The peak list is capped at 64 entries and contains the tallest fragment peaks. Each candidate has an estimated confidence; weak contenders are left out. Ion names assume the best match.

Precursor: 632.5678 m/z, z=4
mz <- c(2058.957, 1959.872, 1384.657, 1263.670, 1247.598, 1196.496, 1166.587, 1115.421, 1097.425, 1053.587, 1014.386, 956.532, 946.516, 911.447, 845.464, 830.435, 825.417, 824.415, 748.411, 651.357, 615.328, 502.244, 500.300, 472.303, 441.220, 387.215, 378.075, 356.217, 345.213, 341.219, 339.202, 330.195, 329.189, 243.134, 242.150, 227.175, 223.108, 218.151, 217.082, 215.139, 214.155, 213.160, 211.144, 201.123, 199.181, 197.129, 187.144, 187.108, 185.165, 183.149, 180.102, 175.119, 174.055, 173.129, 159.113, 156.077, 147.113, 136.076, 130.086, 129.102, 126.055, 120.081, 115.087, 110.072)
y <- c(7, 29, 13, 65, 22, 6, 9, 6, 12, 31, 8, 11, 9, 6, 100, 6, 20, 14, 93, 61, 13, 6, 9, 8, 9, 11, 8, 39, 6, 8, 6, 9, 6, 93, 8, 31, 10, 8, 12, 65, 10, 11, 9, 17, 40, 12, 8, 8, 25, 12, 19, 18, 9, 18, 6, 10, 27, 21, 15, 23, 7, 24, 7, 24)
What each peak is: y1 +R = 175.119, y3 +HE = 441.220, y5 +PI = 651.357, y6 +P = 748.411, y7 +P = 845.464, y8 +T = 946.516, y11 +GDE = 1247.598, y12 +H = 1384.657, y17 = 1959.872, y18 +V = 2058.957, b2 +LE = 243.134, b3 +L = 356.217, a2 = 215.139, int VS-CO = 159.113, int PI-CO = 183.149, int LV-CO = 185.165, int VS = 187.108, int LL-CO = 199.181, int PI = 211.144, int LV = 213.160, int SE = 217.082, int LL = 227.175, immonium H = 110.072
ID: LELLVSELDMHGDETPPPIHER
Confidence: confident
Mods: none; Elemental formula: C110H175N29O37S; Monoisotopic mass: 2526.2424 Da; Precursor mass error: -0.1 ppm; Intensity explained: 58%; Bond coverage: 12 of 21; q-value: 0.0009; Neutral mass: 2526.242 Da; Stretches of unproven order: L1-E2, S6-M10, G12-E14, P18-I19, H20-E21

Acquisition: Organisms in this study: Spodoptera frugiperda and Trichoplusia ni. Recorded for this sample: strain: Sf21; material: cells; extract: tryptic peptides, high pH reversed-phase prefractionated; method: MaxQuant Andromeda peak list, HCD FTMS. The proteins had been digested by trypsin. Fragment peaks have been charge-reduced to 1+ wherever their charge could be determined.